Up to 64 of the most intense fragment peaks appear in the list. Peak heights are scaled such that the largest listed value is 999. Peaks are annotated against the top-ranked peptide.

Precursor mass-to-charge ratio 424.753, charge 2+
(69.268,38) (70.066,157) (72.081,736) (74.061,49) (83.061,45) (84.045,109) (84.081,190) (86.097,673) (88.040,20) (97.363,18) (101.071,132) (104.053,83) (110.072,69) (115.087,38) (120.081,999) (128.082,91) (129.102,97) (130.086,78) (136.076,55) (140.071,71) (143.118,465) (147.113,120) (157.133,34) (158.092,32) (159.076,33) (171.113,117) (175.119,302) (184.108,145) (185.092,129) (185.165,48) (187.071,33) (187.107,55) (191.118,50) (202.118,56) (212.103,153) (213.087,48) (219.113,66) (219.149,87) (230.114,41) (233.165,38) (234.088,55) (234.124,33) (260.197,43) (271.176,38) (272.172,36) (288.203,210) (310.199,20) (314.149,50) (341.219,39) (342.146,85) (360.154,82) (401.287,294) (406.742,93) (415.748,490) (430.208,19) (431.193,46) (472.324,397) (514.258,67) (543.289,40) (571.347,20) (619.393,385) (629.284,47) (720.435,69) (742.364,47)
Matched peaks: 120.081 -> immonium F, 86.097 -> immonium L/I, 415.748 -> prec-H2O++, 472.324 -> y4+, 619.393 -> y5+, 175.119 -> y1+, 401.287 -> y3+, 288.203 -> y2+, 212.103 -> b2-H2O+, 101.071 -> a1+, 84.045 -> immonium Q-NH3, 360.154 -> b3-NH3+, 720.435 -> y6+, 219.113 -> int(FA), 202.118 -> a2+, 191.118 -> int(FA-CO), 74.061 -> immonium T, 213.087 -> b2-NH3+, 431.193 -> b4-NH3+, 230.114 -> b2+, 543.289 -> b5-H2O+, 271.176 -> y2-NH3+, 158.092 -> y1-NH3+, 310.199 -> y5++, 430.208 -> b4-H2O+
Best hit: QTFALIR
Confidence in the match: 0.99
Modifications: none; Calculated monoisotopic mass: 847.4916 Da; Share of listed intensity explained: 56%

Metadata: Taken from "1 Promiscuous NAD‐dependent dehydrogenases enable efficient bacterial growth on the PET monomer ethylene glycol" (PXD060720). The sample originates from Paracoccus denitrificans SD1. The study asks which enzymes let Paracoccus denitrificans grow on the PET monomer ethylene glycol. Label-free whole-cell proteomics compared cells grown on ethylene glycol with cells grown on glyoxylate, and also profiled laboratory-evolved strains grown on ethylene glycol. Sample details: material: cells. Enzyme used for proteolysis: trypsin. Note that the data were acquired on Orbitrap Exploris 480 with HCD fragmentation.